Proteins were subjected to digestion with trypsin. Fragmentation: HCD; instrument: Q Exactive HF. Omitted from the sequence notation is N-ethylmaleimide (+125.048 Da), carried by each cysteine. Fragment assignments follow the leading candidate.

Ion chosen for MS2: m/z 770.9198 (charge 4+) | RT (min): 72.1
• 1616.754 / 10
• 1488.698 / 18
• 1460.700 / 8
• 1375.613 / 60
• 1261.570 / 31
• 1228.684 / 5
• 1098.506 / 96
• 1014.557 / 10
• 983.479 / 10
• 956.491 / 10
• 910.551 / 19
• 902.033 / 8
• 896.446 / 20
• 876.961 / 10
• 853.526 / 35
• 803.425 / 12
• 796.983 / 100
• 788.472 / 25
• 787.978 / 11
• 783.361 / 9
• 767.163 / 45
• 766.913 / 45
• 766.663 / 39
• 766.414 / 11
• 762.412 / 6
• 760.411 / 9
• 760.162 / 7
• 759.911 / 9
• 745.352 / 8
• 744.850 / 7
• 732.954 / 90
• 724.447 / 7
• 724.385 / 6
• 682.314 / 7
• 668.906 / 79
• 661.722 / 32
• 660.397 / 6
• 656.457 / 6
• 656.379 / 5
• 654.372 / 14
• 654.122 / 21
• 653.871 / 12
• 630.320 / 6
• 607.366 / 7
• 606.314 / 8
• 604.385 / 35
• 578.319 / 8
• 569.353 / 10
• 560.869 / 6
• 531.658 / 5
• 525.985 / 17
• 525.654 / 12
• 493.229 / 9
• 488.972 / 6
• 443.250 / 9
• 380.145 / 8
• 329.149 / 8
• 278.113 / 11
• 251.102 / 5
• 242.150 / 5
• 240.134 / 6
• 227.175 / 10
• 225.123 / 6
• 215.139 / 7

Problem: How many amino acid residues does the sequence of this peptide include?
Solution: A total of 26 residues.

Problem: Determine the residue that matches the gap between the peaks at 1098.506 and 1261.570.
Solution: The observed gap, 163.064, agrees with the residue mass of tyrosine (Y), 163.063.

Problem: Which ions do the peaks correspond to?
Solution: 656.457 is y5; 560.869 is y9²⁺; 604.385 is y10²⁺ +S; 668.906 is y11²⁺ +E; 732.954 is y12²⁺ +K; 488.972 is y12³⁺; 796.983 is y13²⁺ +Q; 531.658 is y13³⁺; 853.526 is y14²⁺ +I; 569.353 is y14³⁺; 910.551 is y15²⁺ +N; 607.366 is y15³⁺; 661.722 is y16³⁺ +Y; 225.123 is b2 +[-17.0265]-QL; 682.314 is b6; 783.361 is b7 +T; 896.446 is b8 +L; 983.479 is b9 +S; 1098.506 is b10 +D; 1261.570 is b11 +Y; 1375.613 is b12 +N; 1488.698 is b13 +I; 744.850 is b13²⁺; 1616.754 is b14 +Q; 660.397 is y11-NH3²⁺; 724.447 is y12-NH3²⁺; 787.978 is y13-H2O²⁺; 788.472 is y13-NH3²⁺; 902.033 is y15-NH3²⁺; 1460.700 is a13; 766.414 is precursor-H2O⁴⁺; 766.663 is precursor-NH3⁴⁺; 215.139 is internal TL; 242.150 is internal IQ; 278.113 is internal YN; 745.352 is b13²⁺ isotope; 766.913 is precursor-NH3⁴⁺ isotope; 767.163 is precursor-NH3⁴⁺ 2nd isotope

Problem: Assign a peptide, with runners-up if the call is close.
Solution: [-17.0265]-QLEDGRTLSDYNIQKESTLHLVLRLR (0.99)

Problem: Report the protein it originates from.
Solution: Ubiquitin-ribosomal protein eL40 fusion protein (ubq-2, P49632), residues 49 to 74 (not unique: other genes encoding it, 1).

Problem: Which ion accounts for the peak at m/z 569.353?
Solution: m/z: 569.353 | Ion: y14³⁺ | Description: the last 14 residues (IQKESTLHLVLRLR), charge 3+

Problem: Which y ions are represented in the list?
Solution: y5, y9, y10, y11, y12, y13, y14, y15 and y16.

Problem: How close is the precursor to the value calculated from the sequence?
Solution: By calculation the m/z is 770.9176, which means an error of +2.8 ppm.